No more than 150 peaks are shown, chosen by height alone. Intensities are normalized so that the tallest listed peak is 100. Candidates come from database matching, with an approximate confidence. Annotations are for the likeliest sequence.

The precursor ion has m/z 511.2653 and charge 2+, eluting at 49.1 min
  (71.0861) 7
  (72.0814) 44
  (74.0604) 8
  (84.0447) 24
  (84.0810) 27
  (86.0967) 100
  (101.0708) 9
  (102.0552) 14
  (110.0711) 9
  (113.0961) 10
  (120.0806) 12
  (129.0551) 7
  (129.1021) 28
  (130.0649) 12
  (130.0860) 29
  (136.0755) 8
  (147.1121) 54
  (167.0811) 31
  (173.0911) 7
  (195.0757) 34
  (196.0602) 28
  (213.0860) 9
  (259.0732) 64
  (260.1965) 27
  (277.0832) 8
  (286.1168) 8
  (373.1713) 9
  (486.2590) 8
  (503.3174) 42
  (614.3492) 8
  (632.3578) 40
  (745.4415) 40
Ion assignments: y1 +K (147.1121); y2 +I (260.1965); y5 +SGV (503.3174); y6 +E (632.3578); y7 +I (745.4415); b2 +EM(ox) (277.0832); y1-H2O (129.1021); y1-NH3 (130.0860); y6-H2O (614.3492); b2-CH4SO (213.0860); b2-H2O (259.0732); a1 (102.0552); int(ESGV) (373.1713); V immonium (72.0814); E-H2O immonium (84.0447); K-NH3 immonium (84.0810); L/I immonium (86.0967)
Best match: EM(ox)IESGVIK - 0.99
PTMs: oxidation on M2
Calculated monoisotopic mass: 1020.5161 Da
Intensity explained: 74%
Backbone bonds with an ion: 5 of 8
Species: Chlamydomonas reinhardtii
Stretches of unproven order: E1-M2, S5-V7

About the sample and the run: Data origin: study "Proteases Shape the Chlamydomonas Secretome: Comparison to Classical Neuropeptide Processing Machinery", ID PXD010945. The sample derives from Chlamydomonas reinhardtii. Cleaved with trypsin. For these measurements the instrument was Orbitrap Fusion.